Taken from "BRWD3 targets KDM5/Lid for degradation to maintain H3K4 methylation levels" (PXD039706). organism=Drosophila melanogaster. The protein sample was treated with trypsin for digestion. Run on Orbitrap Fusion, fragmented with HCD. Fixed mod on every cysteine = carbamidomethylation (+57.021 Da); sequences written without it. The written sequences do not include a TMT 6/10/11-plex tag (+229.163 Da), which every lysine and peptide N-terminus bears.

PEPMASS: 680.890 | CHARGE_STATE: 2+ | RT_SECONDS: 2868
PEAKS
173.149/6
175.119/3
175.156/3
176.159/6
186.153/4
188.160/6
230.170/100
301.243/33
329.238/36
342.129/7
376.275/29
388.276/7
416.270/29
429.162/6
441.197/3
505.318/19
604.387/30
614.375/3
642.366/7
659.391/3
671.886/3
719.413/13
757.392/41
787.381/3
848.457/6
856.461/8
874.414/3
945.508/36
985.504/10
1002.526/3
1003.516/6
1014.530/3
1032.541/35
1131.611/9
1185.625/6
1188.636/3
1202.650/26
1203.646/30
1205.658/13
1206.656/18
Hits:
1. VSPEDVEK	99%
Modifications: only the fixed ones | Molecular formula: C54[13C]8H103N11[15N]2O20 | Bonds covered: 7 of 7 | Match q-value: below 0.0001 | Protein: Eukaryotic translation initiation factor 2 subunit 1 (eIF2alpha, P41374) | Species: Drosophila melanogaster | Observed mass: 1359.765 Da | Order taken from the database: none
Assigned peaks: 230.170 cleaved tag | 301.243 a1 | 329.238 b1 | 342.129 int. PED | 376.275 y1 | 388.276 a2 | 416.270 b2 | 429.162 int. SPED | 441.197 int. PEDV | 505.318 y2 | 604.387 y3 | 614.375 a4 | 642.366 b4 | 671.886 parent-H2O²⁺ | 719.413 y4 | 757.392 b5 | 848.457 y5 | 856.461 b6 | 945.508 y6 | 985.504 b7 | 1014.530 y7-H2O | 1032.541 y7